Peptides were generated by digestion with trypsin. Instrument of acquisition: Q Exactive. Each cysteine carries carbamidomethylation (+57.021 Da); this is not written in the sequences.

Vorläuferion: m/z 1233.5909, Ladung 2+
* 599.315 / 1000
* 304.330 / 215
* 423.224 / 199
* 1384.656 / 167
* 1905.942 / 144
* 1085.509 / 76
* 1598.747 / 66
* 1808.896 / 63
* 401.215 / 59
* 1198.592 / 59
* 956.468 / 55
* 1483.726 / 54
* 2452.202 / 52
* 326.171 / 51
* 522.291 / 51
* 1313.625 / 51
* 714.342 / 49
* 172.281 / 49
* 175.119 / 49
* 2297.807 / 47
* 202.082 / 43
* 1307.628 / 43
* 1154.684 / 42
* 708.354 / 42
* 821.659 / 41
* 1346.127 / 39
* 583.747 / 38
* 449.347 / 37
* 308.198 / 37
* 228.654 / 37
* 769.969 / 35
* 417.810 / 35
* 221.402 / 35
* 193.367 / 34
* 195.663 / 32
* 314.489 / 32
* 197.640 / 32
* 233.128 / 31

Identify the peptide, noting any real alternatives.
IDMNSPPLDVADIEELDPTPER
Confidence in the match: 0.99

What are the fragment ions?
y1 at 175.119, internal-NS at 202.082, internal-PPL at 308.198, internal-PLD at 326.171, y3 at 401.215, internal-PPLD at 423.224, internal-PPLDV at 522.291, y5 at 599.315, y6 at 714.342, y8 at 956.468, y9 at 1085.509, y10 at 1198.592, y11 at 1313.625, y12 at 1384.656, y13 at 1483.726, y14 at 1598.747, y16 at 1808.896, y17 at 1905.942

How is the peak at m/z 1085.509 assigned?
m/z 1085.509 is due to y9, that is, the last 9 residues (EELDPTPER), charge 1+.